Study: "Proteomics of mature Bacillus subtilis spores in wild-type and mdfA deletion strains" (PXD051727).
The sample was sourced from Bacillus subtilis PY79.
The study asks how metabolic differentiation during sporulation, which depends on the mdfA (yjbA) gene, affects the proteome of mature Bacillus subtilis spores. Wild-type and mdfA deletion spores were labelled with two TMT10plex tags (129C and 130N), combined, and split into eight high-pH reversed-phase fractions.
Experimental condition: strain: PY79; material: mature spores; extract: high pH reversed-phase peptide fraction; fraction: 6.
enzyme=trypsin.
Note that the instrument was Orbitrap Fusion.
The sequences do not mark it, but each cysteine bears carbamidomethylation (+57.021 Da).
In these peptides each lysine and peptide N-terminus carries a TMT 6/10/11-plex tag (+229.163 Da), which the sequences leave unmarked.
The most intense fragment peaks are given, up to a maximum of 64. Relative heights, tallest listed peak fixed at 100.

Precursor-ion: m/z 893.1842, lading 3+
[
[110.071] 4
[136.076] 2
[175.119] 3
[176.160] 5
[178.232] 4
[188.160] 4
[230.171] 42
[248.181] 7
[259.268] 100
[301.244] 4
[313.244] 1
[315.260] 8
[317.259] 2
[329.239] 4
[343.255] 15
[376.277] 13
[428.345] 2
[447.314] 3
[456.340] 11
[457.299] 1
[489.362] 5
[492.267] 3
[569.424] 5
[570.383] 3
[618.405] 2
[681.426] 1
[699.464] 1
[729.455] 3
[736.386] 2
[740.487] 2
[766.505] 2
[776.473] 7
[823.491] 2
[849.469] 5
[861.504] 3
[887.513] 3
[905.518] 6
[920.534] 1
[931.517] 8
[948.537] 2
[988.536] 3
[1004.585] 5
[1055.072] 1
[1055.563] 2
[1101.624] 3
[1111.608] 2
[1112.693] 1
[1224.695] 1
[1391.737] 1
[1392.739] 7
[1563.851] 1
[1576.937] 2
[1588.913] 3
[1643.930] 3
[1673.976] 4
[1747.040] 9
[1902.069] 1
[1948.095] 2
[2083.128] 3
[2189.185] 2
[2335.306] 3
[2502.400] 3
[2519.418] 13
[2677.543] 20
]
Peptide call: LLLCSDGLTNKVEGTELK [99%]
PTMs: only the fixed ones
Molecular formula: C109[13C]12H208N25[15N]3O36S
Calculated monoisotopic mass: 2676.5340 Da
Mass error: -1.2 ppm
Backbone bonds with an ion: 14 of 17
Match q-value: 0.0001
Protein's organism: Bacillus subtilis
Peak annotations: [(230.171, "intact tag"), (315.260, "a1"), (343.255, "b1"), (376.277, "y1"), (428.345, "a2"), (456.340, "b2"), (489.362, "y2"), (569.424, "b3"), (618.405, "y3"), (681.426, "y8++"), (729.455, "b4"), (776.473, "y5"), (887.513, "precursor-NH3+++"), (905.518, "y6"), (931.517, "b6"), (988.536, "b7"), (1004.585, "y7"), (1055.072, "y15++"), (1101.624, "b8"), (1111.608, "y16++"), (1576.937, "y10"), (1673.976, "b11"), (1747.040, "y12"), (1902.069, "b13"), (2189.185, "b16"), (2335.306, "y17"), (2677.543, "precursor")]